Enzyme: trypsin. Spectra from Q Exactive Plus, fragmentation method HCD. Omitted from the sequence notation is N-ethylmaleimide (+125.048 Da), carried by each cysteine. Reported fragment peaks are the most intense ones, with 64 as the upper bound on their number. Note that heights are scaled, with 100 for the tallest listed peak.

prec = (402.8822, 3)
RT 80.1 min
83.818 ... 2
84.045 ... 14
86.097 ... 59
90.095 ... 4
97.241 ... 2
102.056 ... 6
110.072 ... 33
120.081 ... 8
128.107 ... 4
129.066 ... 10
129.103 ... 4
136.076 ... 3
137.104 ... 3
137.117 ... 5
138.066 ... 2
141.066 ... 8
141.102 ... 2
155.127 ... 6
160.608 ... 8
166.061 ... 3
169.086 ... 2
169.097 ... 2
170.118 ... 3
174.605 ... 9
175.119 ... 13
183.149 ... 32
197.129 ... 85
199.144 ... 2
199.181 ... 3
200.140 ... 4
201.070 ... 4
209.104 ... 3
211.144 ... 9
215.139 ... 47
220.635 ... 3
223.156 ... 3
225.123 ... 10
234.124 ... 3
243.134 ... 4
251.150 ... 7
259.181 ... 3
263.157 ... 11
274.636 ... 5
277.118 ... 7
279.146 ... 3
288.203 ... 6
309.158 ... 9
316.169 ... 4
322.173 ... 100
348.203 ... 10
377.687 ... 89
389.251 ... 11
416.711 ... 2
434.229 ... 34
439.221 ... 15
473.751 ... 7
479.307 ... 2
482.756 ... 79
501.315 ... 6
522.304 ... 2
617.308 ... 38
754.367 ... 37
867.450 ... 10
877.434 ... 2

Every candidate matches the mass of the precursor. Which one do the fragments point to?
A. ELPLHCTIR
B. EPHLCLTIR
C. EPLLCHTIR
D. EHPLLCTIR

A: ELPLHCTIR. b and y ions matched: 11 for A, 3 for B, 7 for C and 5 for D.

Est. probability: 0.99
Identified fragments:
- 175.119: y1
- 288.203: y2
- 389.251: y3
- 617.308: y4
- 309.158: y4++
- 754.367: y5
- 377.687: y5++
- 867.450: y6
- 434.229: y6++
- 482.756: y7++
- 243.134: b2
- 473.751: y7-H2O++
- 225.123: b2-H2O
- 322.173: b3-H2O
- 102.056: a1
- 215.139: a2
- 183.149: int(LP-CO)
- 211.144: int(LP)
- 223.156: int(LH-CO)
- 251.150: int(LH)
- 348.203: int(PLH)
- 84.045: imm. E-H2O
- 86.097: imm. L/I
- 110.072: imm. H